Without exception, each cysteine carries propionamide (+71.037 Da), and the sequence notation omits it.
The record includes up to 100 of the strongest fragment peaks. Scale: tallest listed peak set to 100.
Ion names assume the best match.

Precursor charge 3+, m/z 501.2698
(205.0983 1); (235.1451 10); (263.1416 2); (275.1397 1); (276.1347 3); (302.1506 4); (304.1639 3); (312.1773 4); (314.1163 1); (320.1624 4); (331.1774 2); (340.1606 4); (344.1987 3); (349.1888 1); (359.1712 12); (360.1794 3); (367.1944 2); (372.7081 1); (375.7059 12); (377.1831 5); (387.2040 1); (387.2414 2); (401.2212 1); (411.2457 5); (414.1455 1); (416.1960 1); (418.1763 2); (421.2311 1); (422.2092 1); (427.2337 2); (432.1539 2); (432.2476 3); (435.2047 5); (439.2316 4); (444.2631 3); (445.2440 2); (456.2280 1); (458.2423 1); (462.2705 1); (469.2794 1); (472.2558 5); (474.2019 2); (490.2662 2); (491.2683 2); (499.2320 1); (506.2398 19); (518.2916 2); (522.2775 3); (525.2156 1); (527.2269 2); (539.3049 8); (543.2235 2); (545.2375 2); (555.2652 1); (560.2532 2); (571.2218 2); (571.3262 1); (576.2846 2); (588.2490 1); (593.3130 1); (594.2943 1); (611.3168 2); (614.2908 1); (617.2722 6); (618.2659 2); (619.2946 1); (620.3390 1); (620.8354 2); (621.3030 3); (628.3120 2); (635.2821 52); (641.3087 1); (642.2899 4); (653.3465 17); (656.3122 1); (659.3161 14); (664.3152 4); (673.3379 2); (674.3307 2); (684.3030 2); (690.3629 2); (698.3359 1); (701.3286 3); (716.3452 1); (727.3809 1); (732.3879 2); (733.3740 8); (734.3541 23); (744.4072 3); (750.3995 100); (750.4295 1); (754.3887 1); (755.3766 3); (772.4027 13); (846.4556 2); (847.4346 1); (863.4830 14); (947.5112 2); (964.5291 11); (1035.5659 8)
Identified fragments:
| m/z | ion |
|---|---|
| 205.0983 | int. GF |
| 235.1451 | a2 |
| 263.1416 | b2 |
| 276.1347 | int. GFA |
| 302.1506 | b3-H2O |
| 304.1639 | int. VGF |
| 312.1773 | y2 |
| 320.1624 | b3 |
| 340.1606 | int. PNQ |
| 367.1944 | y6-NH3++ |
| 375.7059 | y6++ |
| 377.1831 | int. GFAT |
| 411.2457 | y3 |
| 432.2476 | y7++ |
| 439.2316 | int. PNQV |
| 518.2916 | y9++ |
| 522.2775 | y4-NH3 |
| 539.3049 | y4 |
| 576.2846 | int. PNQVH |
| 611.3168 | y11-H2O++ |
| 620.3390 | y11++ |
| 621.3030 | b6-H2O |
| 653.3465 | y5 |
| 733.3740 | y6-NH3 |
| 750.3995 | y6 |
| 846.4556 | y7-NH3 |
| 863.4830 | y7 |
| 947.5112 | y8-NH3 |
| 964.5291 | y8 |
| 1035.5659 | y9 |
Hits:
  YVGFATLPNQVHR | 99%
Chemical formula: C69H104N20O18; Theoretical neutral mass: 1500.7837 Da; Cleavages seen: 10 of 12; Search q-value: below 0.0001; Measured neutral mass: 1500.788 Da; Specificity: one end was not made by the enzyme

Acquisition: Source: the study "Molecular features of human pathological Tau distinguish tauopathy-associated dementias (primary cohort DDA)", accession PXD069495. Biological source: Homo sapiens. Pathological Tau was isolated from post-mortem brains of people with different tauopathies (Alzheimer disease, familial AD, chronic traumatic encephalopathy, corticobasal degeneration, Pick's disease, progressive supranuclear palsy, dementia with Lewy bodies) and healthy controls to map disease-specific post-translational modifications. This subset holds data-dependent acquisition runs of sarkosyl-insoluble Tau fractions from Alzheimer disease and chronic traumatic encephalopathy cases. The sample: material: cerebral cortex; clinical group: chronic traumatic encephalopathy; extract: sarkosyl-insoluble fraction. The peptides come from proteins digested with trypsin. Which instrument? timsTOF Pro.